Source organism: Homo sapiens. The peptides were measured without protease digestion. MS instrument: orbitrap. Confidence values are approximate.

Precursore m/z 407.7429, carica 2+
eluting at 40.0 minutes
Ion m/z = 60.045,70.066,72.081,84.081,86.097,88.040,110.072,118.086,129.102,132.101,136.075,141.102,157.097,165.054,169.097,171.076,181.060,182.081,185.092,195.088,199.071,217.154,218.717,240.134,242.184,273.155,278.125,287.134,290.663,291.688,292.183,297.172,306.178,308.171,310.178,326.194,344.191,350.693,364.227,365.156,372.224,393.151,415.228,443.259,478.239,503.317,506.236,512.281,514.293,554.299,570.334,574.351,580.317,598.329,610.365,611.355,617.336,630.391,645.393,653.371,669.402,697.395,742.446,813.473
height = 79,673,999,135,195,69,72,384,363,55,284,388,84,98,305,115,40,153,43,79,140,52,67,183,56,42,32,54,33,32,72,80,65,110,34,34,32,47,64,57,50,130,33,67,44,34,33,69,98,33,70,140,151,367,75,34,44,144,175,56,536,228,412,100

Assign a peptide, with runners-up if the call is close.
SPVRGTVV
Match confidence: probable
Competing matches: n/a

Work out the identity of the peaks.
60.045 a1, 70.066 imm P, 72.081 imm V, 118.086 y1, 157.097 a2, 185.092 b2, 217.154 y2, 290.663 b6-18^2+, 364.227 y7^2+, 514.293 y5-17, 570.334 a6, 580.317 b6-18, 598.329 b6, 610.365 int. PVRGTV, 630.391 y6, 669.402 a7, 697.395 b7

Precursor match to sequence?
We calculate m/z 407.7427, so the error is +0.5 ppm.

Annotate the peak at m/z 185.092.
Peak at m/z 185.092, assigned b2: the first 2 residues (SP), charge 1+.

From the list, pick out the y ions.
y1, y2, y6 and y7.